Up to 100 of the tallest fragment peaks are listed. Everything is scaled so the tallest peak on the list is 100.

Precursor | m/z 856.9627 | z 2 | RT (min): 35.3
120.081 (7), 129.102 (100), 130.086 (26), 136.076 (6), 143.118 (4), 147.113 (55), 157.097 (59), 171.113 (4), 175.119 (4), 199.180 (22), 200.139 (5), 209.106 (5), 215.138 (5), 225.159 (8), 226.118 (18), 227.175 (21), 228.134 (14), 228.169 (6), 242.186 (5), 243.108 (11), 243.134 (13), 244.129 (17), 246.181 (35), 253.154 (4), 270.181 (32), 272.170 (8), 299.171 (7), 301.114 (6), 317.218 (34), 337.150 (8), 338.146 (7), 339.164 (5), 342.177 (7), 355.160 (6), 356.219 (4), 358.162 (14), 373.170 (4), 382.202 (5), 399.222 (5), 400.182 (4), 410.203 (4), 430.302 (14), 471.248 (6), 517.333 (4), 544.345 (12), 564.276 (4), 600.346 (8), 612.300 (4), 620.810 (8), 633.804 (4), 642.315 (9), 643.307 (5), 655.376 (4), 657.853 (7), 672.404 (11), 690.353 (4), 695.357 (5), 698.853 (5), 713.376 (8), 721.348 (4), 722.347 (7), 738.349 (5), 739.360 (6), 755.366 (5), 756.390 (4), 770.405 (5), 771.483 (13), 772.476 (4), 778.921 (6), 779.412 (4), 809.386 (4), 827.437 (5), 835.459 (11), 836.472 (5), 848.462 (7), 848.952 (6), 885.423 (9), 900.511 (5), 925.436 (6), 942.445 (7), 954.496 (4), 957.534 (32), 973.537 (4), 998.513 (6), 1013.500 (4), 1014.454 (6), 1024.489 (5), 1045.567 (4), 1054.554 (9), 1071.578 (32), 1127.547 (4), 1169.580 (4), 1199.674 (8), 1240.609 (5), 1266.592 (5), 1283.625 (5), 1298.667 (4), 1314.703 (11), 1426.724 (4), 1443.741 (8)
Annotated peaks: 147.113 = y1; 246.181 = y2; 317.218 = y3; 430.302 = y4; 544.345 = y5; 672.404 = y6; 900.511 = y8; 957.534 = y9; 1071.578 = y10; 1199.674 = y11; 600.346 = y11²⁺; 1314.703 = y12; 657.853 = y12²⁺; 1443.741 = y13; 778.921 = y14²⁺; 157.097 = b1; 270.181 = b2; 399.222 = b3; 756.390 = b6; 942.445 = b8; 1169.580 = b10; 1283.625 = b11; 642.315 = b11²⁺; 698.853 = b12²⁺; 130.086 = y1-NH3; 228.169 = y2-H2O; 655.376 = y6-NH3; 1054.554 = y10-NH3; 1426.724 = y13-NH3; 713.376 = y13-H2O²⁺; 770.405 = y14-NH3²⁺; 739.360 = b6-NH3; 1024.489 = b9-NH3; 1266.592 = b11-NH3; 633.804 = b11-NH3²⁺; 129.102 = a1; 242.186 = a2; 143.118 = AV-CO internal; 171.113 = AV internal; 200.139 = VQ-CO internal; 215.138 = LE-CO internal; 228.134 = VQ internal; 243.108 = QN internal; 243.134 = LE internal; 244.129 = DK internal; 299.171 = NLA internal; 301.114 = NGE internal; 342.177 = VQN internal; 355.160 = EDK-H2O internal; 358.162 = LED internal; 373.170 = EDK internal; 400.182 = NGEV internal
Match: [Carbamyl]-LLEDKNGEVQNLAVK (secure, 99%)
Formula: C73H125N21O26; Calculated monoisotopic mass: 1711.9105 Da; Share of listed intensity explained: 70%; Bond coverage: 14 of 14; Order taken from the database: none

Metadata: The specimen is from Homo sapiens. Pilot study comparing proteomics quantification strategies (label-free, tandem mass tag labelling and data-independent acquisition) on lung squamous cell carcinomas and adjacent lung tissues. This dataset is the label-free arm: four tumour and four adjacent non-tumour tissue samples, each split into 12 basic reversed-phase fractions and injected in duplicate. Conditions of this sample: material: lung tissue; clinical group: lung squamous cell carcinoma tumor; method: label-free LC-MS/MS, Q Exactive, basic reversed-phase fractionation; fraction: bRPLC fraction 12. Proteins were subjected to digestion with trypsin. Frag. method: HCD.